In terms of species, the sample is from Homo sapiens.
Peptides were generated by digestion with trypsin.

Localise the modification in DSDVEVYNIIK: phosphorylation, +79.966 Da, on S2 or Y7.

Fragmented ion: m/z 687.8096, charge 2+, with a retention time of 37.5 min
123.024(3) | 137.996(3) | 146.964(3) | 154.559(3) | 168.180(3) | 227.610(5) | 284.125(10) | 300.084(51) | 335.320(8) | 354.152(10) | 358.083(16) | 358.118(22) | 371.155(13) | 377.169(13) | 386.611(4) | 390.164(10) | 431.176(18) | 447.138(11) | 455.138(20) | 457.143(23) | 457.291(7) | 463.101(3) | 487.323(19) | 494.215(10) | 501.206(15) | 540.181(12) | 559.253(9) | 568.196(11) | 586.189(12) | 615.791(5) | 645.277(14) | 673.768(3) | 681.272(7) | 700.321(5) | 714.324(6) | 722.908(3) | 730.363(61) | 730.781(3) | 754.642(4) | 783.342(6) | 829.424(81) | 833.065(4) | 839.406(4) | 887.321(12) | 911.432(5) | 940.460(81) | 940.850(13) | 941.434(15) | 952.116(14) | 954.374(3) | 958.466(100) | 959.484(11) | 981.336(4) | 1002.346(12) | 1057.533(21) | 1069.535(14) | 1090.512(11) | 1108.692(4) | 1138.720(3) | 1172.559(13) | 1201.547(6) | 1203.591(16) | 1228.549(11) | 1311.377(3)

Y7 bears the modification, and the peptide is DSDVEVY(ph)NIIK. Modification at Y7 explains y(5) at 730.363, y(6) at 829.424 and y(7) at 958.466; modification at S2 does not.

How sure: 99%
Fragment annotation: [(300.084, "b(3)-H2O"), (358.083, "internal Y(ph)N"), (431.176, "internal SDVE"), (487.323, "y(4)"), (586.189, "internal EVY(ph)N"), (645.277, "b(6)"), (730.363, "y(5)"), (829.424, "y(6)"), (940.460, "y(7)-H2O"), (941.434, "y(7)-NH3"), (958.466, "y(7)"), (1002.346, "b(8)"), (1057.533, "y(8)"), (1172.559, "y(9)")]